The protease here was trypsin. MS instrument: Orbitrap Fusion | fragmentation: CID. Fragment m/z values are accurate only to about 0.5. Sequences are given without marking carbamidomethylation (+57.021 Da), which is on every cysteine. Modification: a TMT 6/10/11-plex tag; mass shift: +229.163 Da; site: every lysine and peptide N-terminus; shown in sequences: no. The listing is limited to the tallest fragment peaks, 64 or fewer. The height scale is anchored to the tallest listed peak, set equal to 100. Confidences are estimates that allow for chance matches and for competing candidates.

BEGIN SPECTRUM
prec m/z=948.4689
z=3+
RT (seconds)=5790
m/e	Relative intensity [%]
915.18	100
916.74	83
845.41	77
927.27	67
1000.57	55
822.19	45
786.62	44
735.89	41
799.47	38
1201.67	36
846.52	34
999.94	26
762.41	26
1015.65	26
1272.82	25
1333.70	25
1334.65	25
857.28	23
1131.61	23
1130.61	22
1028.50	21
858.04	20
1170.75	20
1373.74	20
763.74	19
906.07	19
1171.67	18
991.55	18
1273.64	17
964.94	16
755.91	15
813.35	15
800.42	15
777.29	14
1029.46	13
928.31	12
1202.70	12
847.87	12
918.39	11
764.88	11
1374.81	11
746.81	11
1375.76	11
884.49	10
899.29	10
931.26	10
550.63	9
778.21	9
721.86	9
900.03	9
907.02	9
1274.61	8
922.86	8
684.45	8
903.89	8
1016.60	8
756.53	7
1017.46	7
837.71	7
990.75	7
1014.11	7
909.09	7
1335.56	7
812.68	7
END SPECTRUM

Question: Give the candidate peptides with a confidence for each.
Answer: VNQLDGGDAAYHTAADVAPGATCLAR
Posterior probability: 0.99
Competing matches: none

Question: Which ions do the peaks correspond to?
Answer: 845.41 is y8, 916.74 is y9, 1015.65 is y10, 1130.61 is y11, 1201.67 is y12, 1272.82 is y13, 1373.74 is y14, 755.91 is y15++, 837.71 is y16++, 684.45 is b4, 799.47 is b5, 1028.50 is b8, 1170.75 is b10, 1333.70 is b11, 735.89 is b12++, 786.62 is b13++, 822.19 is b14++, 915.18 is b16++, 964.94 is b17++, 999.94 is b18++, 1014.11 is y21-H2O++, 906.07 is b16-H2O++, 800.42 is b5 isotope, 846.52 is y8 isotope, 1016.60 is y10 isotope, 1029.46 is b8 isotope, 1171.67 is b10 isotope, 1202.70 is y12 isotope, 1273.64 is y13 isotope, 1334.65 is b11 isotope, 1374.81 is y14 isotope

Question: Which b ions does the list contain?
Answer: b4, b5, b8, b10, b11, b12, b13, b14, b16, b17 and b18.

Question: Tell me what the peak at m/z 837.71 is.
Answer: Ion: y16++. m/z: 837.71. Corresponds to the last 16 residues (YHTAADVAPGATCLAR), charge 2+.

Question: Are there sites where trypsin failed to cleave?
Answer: None.

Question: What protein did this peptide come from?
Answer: Inner dynein arm light chain (PAPYR_2987, A0ABQ8UNJ6), residues 1339 to 1364.